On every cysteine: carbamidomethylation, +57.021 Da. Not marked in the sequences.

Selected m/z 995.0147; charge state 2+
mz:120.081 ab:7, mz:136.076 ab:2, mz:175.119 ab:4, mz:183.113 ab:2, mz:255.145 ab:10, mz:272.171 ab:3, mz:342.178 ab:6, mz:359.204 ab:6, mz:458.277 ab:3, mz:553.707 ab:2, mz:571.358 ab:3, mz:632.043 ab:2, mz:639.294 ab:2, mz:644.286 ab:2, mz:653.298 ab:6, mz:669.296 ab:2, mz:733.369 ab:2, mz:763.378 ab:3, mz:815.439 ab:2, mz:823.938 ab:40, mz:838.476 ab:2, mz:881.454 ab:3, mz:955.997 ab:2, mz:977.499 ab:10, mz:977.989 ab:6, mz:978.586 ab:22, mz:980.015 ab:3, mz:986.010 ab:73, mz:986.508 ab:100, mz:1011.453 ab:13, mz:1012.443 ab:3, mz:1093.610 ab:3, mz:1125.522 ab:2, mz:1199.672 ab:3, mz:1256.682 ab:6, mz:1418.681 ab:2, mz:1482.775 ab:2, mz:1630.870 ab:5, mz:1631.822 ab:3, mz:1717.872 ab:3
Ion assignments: 120.081: F immonium, 136.076: Y immonium, 175.119: y1, 255.145: y2-NH3, 272.171: y2, 342.178: y3-NH3, 359.204: y3, 458.277: y4, 571.358: y5, 644.286: b10-H2O++, 653.298: b10++, 733.369: b6, 815.439: y13-NH3++, 823.938: y13++, 881.454: y14++, 978.586: y8, 986.010: precursor-H2O++, 986.508: precursor-NH3++, 1011.453: b8, 1093.610: y9, 1256.682: y10, 1418.681: b11, 1482.775: y12-NH3, 1717.872: b14
Potential peptides:
1. QVDFSRYDFFLLVSPR [99%]
Share of listed intensity explained: 86% | Organism: Homo sapiens | Observed mass: 1988.015 Da

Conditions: The sample under study is from Homo sapiens. Protein cleavage by trypsin. Fragmented by HCD.